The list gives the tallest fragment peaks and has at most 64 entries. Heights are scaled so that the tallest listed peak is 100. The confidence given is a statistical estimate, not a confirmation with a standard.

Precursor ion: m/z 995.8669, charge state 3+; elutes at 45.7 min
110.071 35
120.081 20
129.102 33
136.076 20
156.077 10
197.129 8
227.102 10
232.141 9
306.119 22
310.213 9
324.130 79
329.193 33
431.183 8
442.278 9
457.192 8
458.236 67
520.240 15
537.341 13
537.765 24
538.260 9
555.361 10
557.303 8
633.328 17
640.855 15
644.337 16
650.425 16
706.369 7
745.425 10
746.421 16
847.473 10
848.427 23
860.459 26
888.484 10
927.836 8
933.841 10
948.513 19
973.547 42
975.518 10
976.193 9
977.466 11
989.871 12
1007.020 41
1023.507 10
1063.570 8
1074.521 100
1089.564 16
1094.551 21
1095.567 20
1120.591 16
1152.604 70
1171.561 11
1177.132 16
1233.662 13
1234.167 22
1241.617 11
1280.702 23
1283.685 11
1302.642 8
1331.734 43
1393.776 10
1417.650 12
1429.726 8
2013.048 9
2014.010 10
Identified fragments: y2+ at 232.14, y3+ at 329.19, y4+ at 442.28, y5+ at 555.36, y7+ at 847.47, y8+ at 948.51, y9+ at 1095.57, y10+ at 1152.60, y11+ at 1280.70, y11++ at 640.86, y12+ at 1393.78, y17+ at 2013.05, y17++ at 1007.02, y18++ at 1063.57, y19++ at 1120.59, y20++ at 1177.13, y21++ at 1233.66, y23++ at 1331.73, y24+++ at 933.84, b3+ at 324.13, b6+ at 633.33, b7+ at 746.42, b8+ at 860.46, b9+ at 973.55, b13+ at 1429.73, b3-H2O+ at 306.12, b12-NH3+ at 1283.69, b13-H2O++ at 706.37, parent-H2O+++ at 989.87, PV internal at 197.13, PE internal at 227.10, PVL internal at 310.21, PETE internal at 457.19, PVLLN internal at 537.34, PVLLNI internal at 650.43, imm(H) at 110.07, imm(F) at 120.08, imm(Y) at 136.08, y21++ isotope at 1234.17
Sequence: ADHPVLLNIPETEYLKGFTYELLPGR (confidence 99%)
Elemental formula: C139H213N33O40 | Calculated monoisotopic mass: 2984.5648 Da | Error: +4.7 ppm | Explained intensity: 63% | Backbone bonds with an ion: 18 of 25 | From protein: Putative SAM-dependent methyltransferase (Amuc_1821, B2UN28) | Measured neutral mass: 2984.579 Da
Apparently also in the isolation window: FAGKIEVDYAFQSLDDLPEGFSVPEGR/3 at m/z 996.15, with y4+ at 458.24, y5+ at 557.30, y6+ at 644.34, b7+ at 745.43, y8+ at 848.43, y9+ at 977.47, y10+ at 1074.52, b10+ at 1094.55, b11+ at 1241.62, y13+ at 1417.65

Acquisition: Source organism: Akkermansia muciniphila ATCC BAA-835. Experimental condition: strain: MucT (ATCC BAA-835); material: cells; medium: basal medium; treatment: vehicle control; time: 12 h. enzyme=trypsin. Mass spectrometer: Orbitrap Exploris 480. Fragmentation method: HCD.